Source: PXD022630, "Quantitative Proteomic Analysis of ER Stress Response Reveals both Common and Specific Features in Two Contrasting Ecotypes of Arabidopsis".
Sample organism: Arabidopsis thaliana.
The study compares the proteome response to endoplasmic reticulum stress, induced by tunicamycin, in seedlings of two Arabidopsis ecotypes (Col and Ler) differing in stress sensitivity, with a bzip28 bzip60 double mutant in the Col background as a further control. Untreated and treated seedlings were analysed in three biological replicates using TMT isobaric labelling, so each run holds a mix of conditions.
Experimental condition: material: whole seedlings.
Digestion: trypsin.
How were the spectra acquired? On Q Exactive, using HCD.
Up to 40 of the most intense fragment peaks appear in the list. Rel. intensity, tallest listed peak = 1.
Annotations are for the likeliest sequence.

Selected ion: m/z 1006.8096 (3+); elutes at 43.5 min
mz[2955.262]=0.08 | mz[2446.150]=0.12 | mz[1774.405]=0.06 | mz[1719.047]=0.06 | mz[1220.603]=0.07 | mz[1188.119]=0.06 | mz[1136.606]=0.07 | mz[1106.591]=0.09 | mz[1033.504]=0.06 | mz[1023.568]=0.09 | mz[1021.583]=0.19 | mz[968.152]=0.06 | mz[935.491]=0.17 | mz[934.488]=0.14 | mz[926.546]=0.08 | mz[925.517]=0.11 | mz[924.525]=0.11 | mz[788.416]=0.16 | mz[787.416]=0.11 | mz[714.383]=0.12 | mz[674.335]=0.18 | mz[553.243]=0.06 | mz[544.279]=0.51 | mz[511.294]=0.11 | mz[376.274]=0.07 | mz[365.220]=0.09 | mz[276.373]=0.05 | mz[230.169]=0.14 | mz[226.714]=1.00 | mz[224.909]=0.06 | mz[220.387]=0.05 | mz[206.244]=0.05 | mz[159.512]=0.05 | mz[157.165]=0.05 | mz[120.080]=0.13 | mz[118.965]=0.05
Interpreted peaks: 544.279 [y5], 714.383 [y7], 924.525 [y9], 1021.583 [y10], 511.294 [y10²⁺], 674.335 [b3], 787.416 [b4], 934.488 [b5], 365.220 [internal PPLG], 120.080 [immonium F], 230.169 [tag ion], 925.517 [y9 M+1]
Candidate: [+229.1629]-EWELFAVDNC[+57.0215]TC[+57.0215]ENPPLGIPQGSR
Reliability: 0.90
Other candidates: nothing close
Modifications: a TMT 6/10/11-plex tag on the N-terminus, carbamidomethylation on C10 and carbamidomethylation on C12; Elemental formula: C128[13C]4H201N34[15N]O42S2; Precursor error: -4.8 ppm; Explained intensity: 42%; Bonds covered: 7 of 23; Taxon: Arabidopsis thaliana; Observed mass: 3017.407 Da; Order not fixed by the main ion series: E1-E3, A6-N14, P16-L17, G18-I19, P20-R24